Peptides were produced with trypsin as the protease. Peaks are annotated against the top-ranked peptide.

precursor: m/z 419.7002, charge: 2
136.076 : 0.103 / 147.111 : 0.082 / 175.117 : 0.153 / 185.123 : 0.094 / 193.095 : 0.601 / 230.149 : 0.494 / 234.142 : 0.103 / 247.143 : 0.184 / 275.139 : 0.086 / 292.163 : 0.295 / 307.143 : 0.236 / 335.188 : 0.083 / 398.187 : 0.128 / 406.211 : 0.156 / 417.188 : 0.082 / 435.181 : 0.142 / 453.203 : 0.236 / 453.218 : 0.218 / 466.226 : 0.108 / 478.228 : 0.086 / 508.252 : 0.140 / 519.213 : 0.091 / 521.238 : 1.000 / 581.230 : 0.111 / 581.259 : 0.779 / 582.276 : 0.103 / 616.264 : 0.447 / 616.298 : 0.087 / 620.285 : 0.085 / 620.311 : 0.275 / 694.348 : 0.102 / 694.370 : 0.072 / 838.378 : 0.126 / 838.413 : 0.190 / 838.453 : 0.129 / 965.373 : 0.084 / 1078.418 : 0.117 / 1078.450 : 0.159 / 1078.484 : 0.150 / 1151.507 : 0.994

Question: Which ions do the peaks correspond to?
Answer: y1 147.111 | a2 230.149 | y2 234.142 | y3 335.188 | y4 466.226 | y5 581.259 | y6 694.348

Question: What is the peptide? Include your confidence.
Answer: [Carbamidomethyl]-SLDMTSK (fairly high, 85%)

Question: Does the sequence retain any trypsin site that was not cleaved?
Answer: The peptide contains none.

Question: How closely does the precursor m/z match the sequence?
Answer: From the calculated m/z, 419.7024, an error of -5.2 ppm follows.

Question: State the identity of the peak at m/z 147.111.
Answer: m/z 147.111 represents y1, namely the last residue (K), charge 1+.

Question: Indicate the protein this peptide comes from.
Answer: Outer membrane protein (B0X41_04020, A0A2A6WMQ7, Helicobacter pylori), residues 102 to 108; the same sequence is also encoded elsewhere (other genes: 12).